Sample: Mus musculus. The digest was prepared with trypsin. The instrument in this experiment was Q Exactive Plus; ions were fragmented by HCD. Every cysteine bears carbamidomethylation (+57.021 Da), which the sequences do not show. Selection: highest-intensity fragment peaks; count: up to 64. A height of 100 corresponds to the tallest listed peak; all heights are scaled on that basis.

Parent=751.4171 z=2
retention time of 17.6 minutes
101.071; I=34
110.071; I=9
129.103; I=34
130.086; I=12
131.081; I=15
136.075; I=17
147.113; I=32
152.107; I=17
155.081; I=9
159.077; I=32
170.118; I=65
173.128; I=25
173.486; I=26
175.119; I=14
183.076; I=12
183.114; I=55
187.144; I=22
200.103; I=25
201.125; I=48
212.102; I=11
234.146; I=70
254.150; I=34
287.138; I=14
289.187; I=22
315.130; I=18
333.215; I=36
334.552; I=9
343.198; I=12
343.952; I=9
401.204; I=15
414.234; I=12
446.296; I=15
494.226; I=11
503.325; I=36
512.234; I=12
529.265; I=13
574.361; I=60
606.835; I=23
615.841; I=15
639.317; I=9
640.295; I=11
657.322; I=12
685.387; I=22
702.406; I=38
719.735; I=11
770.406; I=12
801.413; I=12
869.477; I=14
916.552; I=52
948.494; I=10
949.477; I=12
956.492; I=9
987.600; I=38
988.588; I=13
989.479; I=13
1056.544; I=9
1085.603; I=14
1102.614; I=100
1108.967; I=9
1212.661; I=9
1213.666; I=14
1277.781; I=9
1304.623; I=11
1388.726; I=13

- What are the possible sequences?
  1. ISAQDAK[+86.0368]QAGLVSK | good, 90%

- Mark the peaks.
  101.071 -> Imm-Q, 129.103 -> y1-H2O, 130.086 -> y1-NH3, 131.081 -> SA-CO internal, 147.113 -> y1, 159.077 -> SA internal, 173.128 -> a2, 183.114 -> b2-H2O, 200.103 -> AQ internal, 201.125 -> b2, 234.146 -> y2, 254.150 -> b3-H2O, 287.138 -> SAQ internal, 315.130 -> AQD internal, 333.215 -> y3, 343.198 -> y7-NH3(2+), 401.204 -> DAK[+86.0368] internal, 414.234 -> AK[+86.0368]Q internal, 446.296 -> y4, 503.325 -> y5, 529.265 -> QDAK[+86.0368] internal, 574.361 -> y6, 606.835 -> y11-H2O(2+), 615.841 -> y11(2+), 685.387 -> y7-NH3, 702.406 -> y7, 916.552 -> y8, 987.600 -> y9, 1056.544 -> b10, 1085.603 -> y10-NH3, 1102.614 -> y10, 1212.661 -> y11-H2O, 1213.666 -> y11-NH3, 1388.726 -> y13

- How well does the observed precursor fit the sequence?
  The expected m/z is 751.4147, making the error +3.2 ppm.

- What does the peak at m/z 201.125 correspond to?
  The peak at m/z 201.125 belongs to b2, i.e. the first 2 residues (IS), charge 1+.

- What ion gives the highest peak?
  m/z 1102.614 represents y10, namely the last 10 residues (DAKQAGLVSK), charge 1+.